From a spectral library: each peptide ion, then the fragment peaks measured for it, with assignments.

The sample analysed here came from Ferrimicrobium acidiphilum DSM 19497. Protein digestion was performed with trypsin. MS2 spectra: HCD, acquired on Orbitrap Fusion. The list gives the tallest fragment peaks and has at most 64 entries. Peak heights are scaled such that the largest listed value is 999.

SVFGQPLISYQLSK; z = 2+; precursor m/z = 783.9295
131.3055(11)|140.6788(11)|147.1119(14) y1|159.1125(83) a2|
173.3810(17)|173.3992(126)|183.1486(15)|187.1073(99) b2|
205.0969(45) internal FG|222.1234(92)|234.1448(31) y2|244.1641(14)|
289.1533(26)|299.1411(18)|316.1662(25) b3-H2O|333.1555(220) internal FGQ|
334.1718(66) b3|373.1847(14) b4-H2O|387.2085(12)|391.1966(37) b4|
402.1794(27)|408.2249(47)|434.0357(14)|475.2870(41) y4|
484.2170(17)|491.2650(21) a5|491.3412(13)|494.9491(13)|
501.2437(44) b5-H2O|519.2546(40) b5|524.8059(66) y9^2|579.8333(25) y10-H2O^2|
580.3251(27) y10-NH3^2|638.3524(31) y5|690.8834(32) y12^2|691.3810(40) y12^2 isotope|
699.4049(15)|703.3886(22)|725.3843(167) y6|798.4794(24)|
815.4672(22)|816.4787(23)|819.4440(15)|838.4682(81) y7|
842.4783(21) b8|876.6546(14)|902.5056(19)|951.5455(35) y8|
973.4985(16)|1030.5906(17) y9-H2O|1031.5903(21) y9-NH3|1048.6044(999) y9|
1049.8676(27)|1159.6443(29) y10-NH3|1160.6331(24)|1176.6483(33) y10|
1177.6727(24)|1216.6676(27) y11-NH3|1217.6562(24)|1233.6852(140) y11|
1308.6731(18)|1364.1516(14)|1380.7543(81) y12|1452.5752(16)
Reliability: high